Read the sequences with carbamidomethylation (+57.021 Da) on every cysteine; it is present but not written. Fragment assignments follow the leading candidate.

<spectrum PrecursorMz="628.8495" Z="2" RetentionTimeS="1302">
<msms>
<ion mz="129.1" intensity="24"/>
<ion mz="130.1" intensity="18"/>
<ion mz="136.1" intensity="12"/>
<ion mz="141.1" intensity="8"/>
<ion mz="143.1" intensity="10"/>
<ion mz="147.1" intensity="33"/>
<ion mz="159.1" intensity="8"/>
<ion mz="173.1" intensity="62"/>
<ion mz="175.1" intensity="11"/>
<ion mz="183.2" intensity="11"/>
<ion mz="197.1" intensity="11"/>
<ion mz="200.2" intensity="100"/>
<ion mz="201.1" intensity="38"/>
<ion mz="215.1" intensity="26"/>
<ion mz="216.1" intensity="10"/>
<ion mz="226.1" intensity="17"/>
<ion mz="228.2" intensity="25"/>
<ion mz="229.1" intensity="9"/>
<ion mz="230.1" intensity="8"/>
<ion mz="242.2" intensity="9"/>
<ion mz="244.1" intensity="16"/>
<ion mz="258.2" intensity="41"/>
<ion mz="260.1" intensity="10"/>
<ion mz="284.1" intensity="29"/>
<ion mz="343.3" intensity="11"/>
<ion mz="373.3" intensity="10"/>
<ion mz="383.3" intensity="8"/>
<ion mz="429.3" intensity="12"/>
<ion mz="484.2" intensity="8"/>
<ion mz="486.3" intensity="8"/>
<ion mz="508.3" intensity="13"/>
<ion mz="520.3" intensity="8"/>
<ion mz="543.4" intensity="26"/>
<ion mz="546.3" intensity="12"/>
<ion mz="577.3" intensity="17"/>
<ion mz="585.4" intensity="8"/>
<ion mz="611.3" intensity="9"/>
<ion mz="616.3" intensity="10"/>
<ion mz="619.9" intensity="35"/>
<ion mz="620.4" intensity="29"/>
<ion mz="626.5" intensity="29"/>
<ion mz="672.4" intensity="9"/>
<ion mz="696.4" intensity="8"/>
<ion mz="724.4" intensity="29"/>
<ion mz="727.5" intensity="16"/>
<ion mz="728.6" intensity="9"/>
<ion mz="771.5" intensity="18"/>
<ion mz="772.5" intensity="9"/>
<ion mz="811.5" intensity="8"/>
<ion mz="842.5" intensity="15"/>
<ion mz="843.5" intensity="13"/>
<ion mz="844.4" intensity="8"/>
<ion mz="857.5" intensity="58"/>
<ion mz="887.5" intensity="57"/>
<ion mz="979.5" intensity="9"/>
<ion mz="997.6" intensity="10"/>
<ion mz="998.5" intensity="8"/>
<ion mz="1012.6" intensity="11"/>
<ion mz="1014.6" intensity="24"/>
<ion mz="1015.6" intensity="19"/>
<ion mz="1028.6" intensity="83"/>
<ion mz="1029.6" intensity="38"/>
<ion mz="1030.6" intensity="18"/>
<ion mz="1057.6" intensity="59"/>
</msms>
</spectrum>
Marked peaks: y1 +K (147.1) | y2 +I (260.1) | y4 +PW (543.4) | y5 +E (672.4) | y6 +V (771.5) | y8 +DK (1014.6) | b4 (486.3) | b5 +V (585.4) | b7 +EP (811.5) | b8 +W (997.6) | y1-H2O (129.1) | y2-H2O (242.2) | y3-NH3 (429.3) | b6-H2O (696.4) | b8-H2O (979.5) | a2 (215.1) | precursor-H2O^2+ (619.9) | Imm-W (159.1) | y6 isotope (772.5) | y8 isotope (1015.6)
Hits:
#1 EIDKVEPWIK: 99%
Modified residues: none; Elemental formula: C59H93N13O17; Theoretical neutral mass: 1255.6812 Da; Protein: Citrate synthase (Nmar_1099, A9A4L7); Protein positions: 235-244; Protein's organism: Nitrosopumilus maritimus; Measured neutral mass: 1255.684 Da

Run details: The sample derives from Nitrosopumilus maritimus SCM1. Sample details: strain: SCM1; material: whole cells; medium: trace metal clean medium with 1 mM ammonia. The sample was digested using trypsin. The spectra were recorded on Orbitrap Fusion. MS2 resolution: low (0.5 m/z tolerance).